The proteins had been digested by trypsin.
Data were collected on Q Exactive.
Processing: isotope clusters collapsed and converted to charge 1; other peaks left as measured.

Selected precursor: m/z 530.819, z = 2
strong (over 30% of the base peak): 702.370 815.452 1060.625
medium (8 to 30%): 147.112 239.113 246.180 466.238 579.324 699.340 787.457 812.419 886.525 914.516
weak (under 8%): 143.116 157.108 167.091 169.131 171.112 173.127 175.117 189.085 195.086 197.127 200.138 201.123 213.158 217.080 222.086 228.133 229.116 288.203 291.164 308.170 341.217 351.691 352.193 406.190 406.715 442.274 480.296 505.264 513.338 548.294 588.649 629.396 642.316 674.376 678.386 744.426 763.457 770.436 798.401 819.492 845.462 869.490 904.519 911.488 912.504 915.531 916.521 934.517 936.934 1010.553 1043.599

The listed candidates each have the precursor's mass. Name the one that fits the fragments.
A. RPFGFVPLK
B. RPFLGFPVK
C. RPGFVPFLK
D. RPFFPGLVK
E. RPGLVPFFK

Option D, RPFFPGLVK. Ion matches (b and y): 3 for A, 5 for B, 3 for C, 9 for D and 3 for E.

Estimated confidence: 95%
Peak annotations: 1060.625 (p), 815.452 (b(7)), 702.370 (b(6)), 787.457 (a(7)), 886.525 (a(8)), 147.112 (y(1)), 914.516 (b(8)), 246.180 (y(2)), 548.294 (b(4)), 513.338 (y(5)), 904.519 (y(8)), 351.691 (b(6)^2+), 674.376 (a(6))